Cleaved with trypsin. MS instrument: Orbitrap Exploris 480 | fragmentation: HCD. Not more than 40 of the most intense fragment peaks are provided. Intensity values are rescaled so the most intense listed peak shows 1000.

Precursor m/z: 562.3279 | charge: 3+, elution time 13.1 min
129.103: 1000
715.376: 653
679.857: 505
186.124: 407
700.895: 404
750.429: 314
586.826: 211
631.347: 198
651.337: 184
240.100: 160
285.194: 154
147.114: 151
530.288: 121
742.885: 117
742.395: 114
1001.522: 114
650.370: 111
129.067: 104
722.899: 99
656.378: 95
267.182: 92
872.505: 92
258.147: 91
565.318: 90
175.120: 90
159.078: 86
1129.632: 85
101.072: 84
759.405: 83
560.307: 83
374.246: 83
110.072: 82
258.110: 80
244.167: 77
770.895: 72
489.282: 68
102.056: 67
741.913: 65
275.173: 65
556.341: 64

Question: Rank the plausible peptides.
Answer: GKVTGIKELQAADVQK (prob. 0.99)

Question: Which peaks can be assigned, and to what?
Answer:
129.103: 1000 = y(1)-H2O
715.376: 653 = ?
679.857: 505 = ?
186.124: 407 = b(2)
700.895: 404 = y(13)++
750.429: 314 = y(14)++
586.826: 211 = ?
631.347: 198 = y(6)
651.337: 184 = ?
240.100: 160 = ?
285.194: 154 = b(3)
147.114: 151 = y(1)
530.288: 121 = ?
742.885: 117 = ?
742.395: 114 = ?
1001.522: 114 = y(9)
650.370: 111 = y(12)++
129.067: 104 = ?
722.899: 99 = ?
656.378: 95 = b(13)++
267.182: 92 = b(3)-H2O
872.505: 92 = ?
258.147: 91 = y(2)-NH3
565.318: 90 = y(10)++
175.120: 90 = ?
159.078: 86 = int. TG
1129.632: 85 = y(10)
101.072: 84 = imm. Q
759.405: 83 = y(7)
560.307: 83 = y(5)
374.246: 83 = y(3)
110.072: 82 = ?
258.110: 80 = int. AAD
244.167: 77 = ?
770.895: 72 = ?
489.282: 68 = ?
102.056: 67 = imm. E
741.913: 65 = y(14)-NH3++
275.173: 65 = y(2)
556.341: 64 = ?

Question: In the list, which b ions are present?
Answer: b2, b3 and b13.

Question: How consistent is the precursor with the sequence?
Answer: Since the calculated m/z is 562.3246, the error works out to +5.9 ppm.

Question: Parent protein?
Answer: Cytochrome d ubiquinol oxidase subunit 1 (DEACI_2855, A0A8S0WGT6), residues 298 to 313.